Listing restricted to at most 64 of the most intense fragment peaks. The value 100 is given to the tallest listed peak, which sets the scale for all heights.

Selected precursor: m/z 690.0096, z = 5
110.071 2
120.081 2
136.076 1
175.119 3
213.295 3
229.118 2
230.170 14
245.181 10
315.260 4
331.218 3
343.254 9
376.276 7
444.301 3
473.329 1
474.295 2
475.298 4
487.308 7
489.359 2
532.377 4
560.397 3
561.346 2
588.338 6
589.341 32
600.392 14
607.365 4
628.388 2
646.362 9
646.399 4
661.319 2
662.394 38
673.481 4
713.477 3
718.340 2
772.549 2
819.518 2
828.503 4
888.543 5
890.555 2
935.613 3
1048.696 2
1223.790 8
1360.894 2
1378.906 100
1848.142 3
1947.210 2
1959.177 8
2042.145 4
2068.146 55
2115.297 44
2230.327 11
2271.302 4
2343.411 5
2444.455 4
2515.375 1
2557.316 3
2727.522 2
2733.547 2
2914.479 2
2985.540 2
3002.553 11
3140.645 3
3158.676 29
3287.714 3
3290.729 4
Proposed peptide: (tmt)-GSLLIDSSTIDPAVSK(tmt)ELAK(tmt)EVEK(tmt) [high]
Modified residues: a TMT 6/10/11-plex tag on the N-terminus, a TMT 6/10/11-plex tag on K16, a TMT 6/10/11-plex tag on K20 and a TMT 6/10/11-plex tag on K24; Elemental formula: C142[13C]16H269N31[15N]4O48; Precursor error: +0.4 ppm; Cleavages seen: 11 of 23; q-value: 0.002; Source protein: 3-hydroxyisobutyrate dehydrogenase, mitochondrial (HIBADH, P31937); Location: 126-149; Neutral mass: 3445.012 Da; Order taken from the database: G1-L3, P12-A13, S15-E23
Ion assignments:
110.071 2 ?
120.081 2 ?
136.076 1 ?
175.119 3 ?
213.295 3 ?
229.118 2 ?
230.170 14 tag ion
245.181 10 ?
315.260 4 ?
331.218 3 ?
343.254 9 ?
376.276 7 y1
444.301 3 ?
473.329 1 ?
474.295 2 ?
475.298 4 ?
487.308 7 b3
489.359 2 ?
532.377 4 ?
560.397 3 ?
561.346 2 ?
588.338 6 ?
589.341 32 ?
600.392 14 b4
607.365 4 ?
628.388 2 ?
646.362 9 ?
646.399 4 ?
661.319 2 ?
662.394 38 ?
673.481 4 ?
713.477 3 b5
718.340 2 ?
772.549 2 ?
819.518 2 ?
828.503 4 b6
888.543 5 ?
890.555 2 ?
935.613 3 ?
1048.696 2 ?
1223.790 8 ?
1360.894 2 ?
1378.906 100 ?
1848.142 3 y10
1947.210 2 y11
1959.177 8 ?
2042.145 4 ?
2068.146 55 ?
2115.297 44 y13
2230.327 11 y14
2271.302 4 ?
2343.411 5 y15
2444.455 4 y16
2515.375 1 ?
2557.316 3 ?
2727.522 2 ?
2733.547 2 y19
2914.479 2 ?
2985.540 2 ?
3002.553 11 ?
3140.645 3 ?
3158.676 29 ?
3287.714 3 ?
3290.729 4 ?

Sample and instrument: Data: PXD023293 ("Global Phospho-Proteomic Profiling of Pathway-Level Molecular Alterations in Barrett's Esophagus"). The sample comes from Homo sapiens. Conditions of this sample: material: esophageal biopsy; multiplexed: Barrett's esophagus, paired adjacent normal and non-Barrett's control biopsies. The peptides result from digestion with trypsin. The instrument in this experiment was Q Exactive HF-X. Fragments with a clear isotope pattern were recalculated as singly charged ions.